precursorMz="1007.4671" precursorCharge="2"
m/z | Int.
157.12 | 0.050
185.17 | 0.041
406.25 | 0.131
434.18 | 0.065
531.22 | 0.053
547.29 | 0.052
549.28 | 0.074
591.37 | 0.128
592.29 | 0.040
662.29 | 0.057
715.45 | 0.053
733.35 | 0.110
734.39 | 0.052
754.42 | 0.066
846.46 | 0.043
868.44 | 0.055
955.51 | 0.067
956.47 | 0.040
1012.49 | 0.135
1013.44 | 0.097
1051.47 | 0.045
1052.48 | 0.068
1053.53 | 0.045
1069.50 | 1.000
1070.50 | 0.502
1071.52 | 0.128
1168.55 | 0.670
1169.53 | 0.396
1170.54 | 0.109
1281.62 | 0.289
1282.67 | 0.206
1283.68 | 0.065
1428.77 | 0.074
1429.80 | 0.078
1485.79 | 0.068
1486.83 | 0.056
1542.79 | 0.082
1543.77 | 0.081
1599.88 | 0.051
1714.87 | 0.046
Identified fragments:
- 185.17: b2
- 406.25: y4
- 591.37: y6
- 592.29: y6 iso1
- 715.45: b8-18
- 733.35: b8
- 734.39: b8 iso1
- 754.42: y7
- 846.46: b9
- 868.44: y8
- 955.51: y9
- 956.47: y9 iso1
- 1012.49: y10
- 1013.44: y10 iso1
- 1051.47: y11-18
- 1052.48: y11-17
- 1053.53: y11-17 iso1
- 1069.50: y11
- 1070.50: y11 iso1
- 1168.55: y12
- 1169.53: y12 iso1
- 1281.62: y13
- 1282.67: y13 iso1
- 1428.77: y14
- 1429.80: y14 iso1
- 1485.79: y15
- 1486.83: y15 iso1
- 1542.79: y16
- 1543.77: y16 iso1
- 1599.88: y17
- 1714.87: y18
Top hit: ALDN[Deamidated]GGGFIVGGSNYGQGSSR (prob. 0.95)
Molecular formula: C84H128N26O32; Precursor error: +0.4 ppm; Bond coverage: 15 of 20; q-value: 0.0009; Measured neutral mass: 2012.920 Da; Residues the ladder does not order: A1-L2, G16-Q17, G18-R21

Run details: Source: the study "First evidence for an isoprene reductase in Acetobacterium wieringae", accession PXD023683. Recorded for this sample: organism: enrichment culture (Acetobacterium wieringae and Comamonas sp.); material: cells; medium: H2/bicarbonate minimal medium; treatment: no isoprene; time: 10 days. Enzyme used for proteolysis: trypsin. MS instrument: Orbitrap Fusion Lumos | fragmentation: HCD. Fragment tolerance: 0.5 m/z.